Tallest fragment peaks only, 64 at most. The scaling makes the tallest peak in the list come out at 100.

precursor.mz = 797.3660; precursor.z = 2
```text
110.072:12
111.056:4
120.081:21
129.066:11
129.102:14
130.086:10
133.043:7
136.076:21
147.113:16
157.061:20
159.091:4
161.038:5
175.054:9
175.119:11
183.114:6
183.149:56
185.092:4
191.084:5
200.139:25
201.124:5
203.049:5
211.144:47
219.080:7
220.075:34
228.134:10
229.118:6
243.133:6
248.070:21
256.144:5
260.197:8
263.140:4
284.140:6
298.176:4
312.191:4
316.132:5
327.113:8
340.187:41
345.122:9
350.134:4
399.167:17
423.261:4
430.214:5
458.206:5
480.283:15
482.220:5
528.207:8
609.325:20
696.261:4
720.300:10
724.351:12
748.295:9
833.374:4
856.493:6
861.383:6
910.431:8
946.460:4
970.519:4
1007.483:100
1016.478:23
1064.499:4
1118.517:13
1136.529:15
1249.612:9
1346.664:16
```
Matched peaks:
  147.113 y1 +K
  260.197 y2 +L
  423.261 y3 +Y
  480.283 y4 +G
  609.325 y5 +E
  724.351 y6 +D
  910.431 y7 +W
  1007.483 y8 +P
  1136.529 y9 +E
  1249.612 y10 +L
  1346.664 y11 +P
  248.070 b2 +C[+57.0215]S
  345.122 b3 +P
  458.206 b4 +L
  129.102 y1-H2O
  130.086 y1-NH3
  1118.517 y9-H2O
  327.113 b3-H2O
  133.043 a1
  220.075 a2
  430.214 a4
  183.149 int(PL-CO)
  185.092 int(SP)
  211.144 int(PL)
  243.133 int(LE)
  256.144 int(PW-CO)
  284.140 int(PW)
  298.176 int(SPL)
  340.187 int(PLE)
  350.134 int(EGY)
  399.167 int(PWD)
  528.207 int(EPWD)
  748.295 int(PWDEGY)
  136.076 imm(Y)
  159.091 imm(W)
Interpretation: C[+57.0215]SPLEPWDEGYLK - 0.99
Formula: C72H104N16O23S; Calculated monoisotopic mass: 1592.7181 Da; Precursor mass error: -0.4 ppm; Specificity: one end was not made by the enzyme

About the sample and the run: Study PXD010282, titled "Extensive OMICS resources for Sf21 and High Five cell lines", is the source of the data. Species listed for the study: Spodoptera frugiperda and Trichoplusia ni. Conditions of this sample: strain: Sf21; material: cells; extract: tryptic peptides, high pH reversed-phase prefractionated; method: MaxQuant Andromeda peak list, HCD FTMS. The sample was digested using trypsin. Multiply charged fragments may be listed at their singly charged m/z, since the data were charge-deconvoluted.